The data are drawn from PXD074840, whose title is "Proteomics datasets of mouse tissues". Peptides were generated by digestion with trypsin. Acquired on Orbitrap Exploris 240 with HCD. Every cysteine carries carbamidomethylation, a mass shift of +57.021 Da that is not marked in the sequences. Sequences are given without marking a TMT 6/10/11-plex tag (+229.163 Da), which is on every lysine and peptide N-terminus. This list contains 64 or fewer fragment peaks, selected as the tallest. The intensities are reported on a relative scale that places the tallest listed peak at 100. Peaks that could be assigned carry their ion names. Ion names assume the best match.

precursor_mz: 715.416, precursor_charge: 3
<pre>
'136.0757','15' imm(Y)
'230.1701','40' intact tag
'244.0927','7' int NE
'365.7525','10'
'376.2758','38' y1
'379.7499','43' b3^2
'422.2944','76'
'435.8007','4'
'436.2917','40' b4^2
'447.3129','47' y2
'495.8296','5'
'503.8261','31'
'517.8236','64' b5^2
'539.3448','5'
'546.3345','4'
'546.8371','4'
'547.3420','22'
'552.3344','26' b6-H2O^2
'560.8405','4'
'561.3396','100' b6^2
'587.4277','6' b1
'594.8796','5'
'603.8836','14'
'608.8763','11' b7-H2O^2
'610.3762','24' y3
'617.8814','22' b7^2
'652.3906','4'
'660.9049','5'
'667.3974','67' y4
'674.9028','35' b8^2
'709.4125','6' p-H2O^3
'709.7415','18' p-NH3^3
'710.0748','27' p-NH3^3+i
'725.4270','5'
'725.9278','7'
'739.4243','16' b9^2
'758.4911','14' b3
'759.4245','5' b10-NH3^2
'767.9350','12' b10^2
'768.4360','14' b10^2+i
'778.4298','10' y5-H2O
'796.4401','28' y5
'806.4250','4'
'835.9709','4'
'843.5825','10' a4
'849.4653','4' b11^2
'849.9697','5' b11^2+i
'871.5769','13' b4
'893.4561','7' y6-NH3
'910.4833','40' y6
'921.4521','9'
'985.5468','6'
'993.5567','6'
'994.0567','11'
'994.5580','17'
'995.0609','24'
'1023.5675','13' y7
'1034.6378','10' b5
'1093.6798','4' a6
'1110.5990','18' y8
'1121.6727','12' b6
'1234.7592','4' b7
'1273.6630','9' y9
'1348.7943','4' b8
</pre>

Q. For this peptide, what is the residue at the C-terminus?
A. Lysine, K.

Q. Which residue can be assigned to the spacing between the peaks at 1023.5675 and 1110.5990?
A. The gap amounts to 87.0315; the matching residue is serine (S) at residue mass 87.0320.

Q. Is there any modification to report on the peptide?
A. None to report.

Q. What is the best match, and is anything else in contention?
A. {"KGNIYSLNEGYAK": "99%"}

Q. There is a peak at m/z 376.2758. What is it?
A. The peak at m/z 376.2758 comes from y1, that is, the last residue (K), charge 1+.

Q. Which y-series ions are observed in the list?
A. y1, y2, y3, y4, y5, y6, y7, y8 and y9.

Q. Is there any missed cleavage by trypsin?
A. 1; cleavage was missed after K1.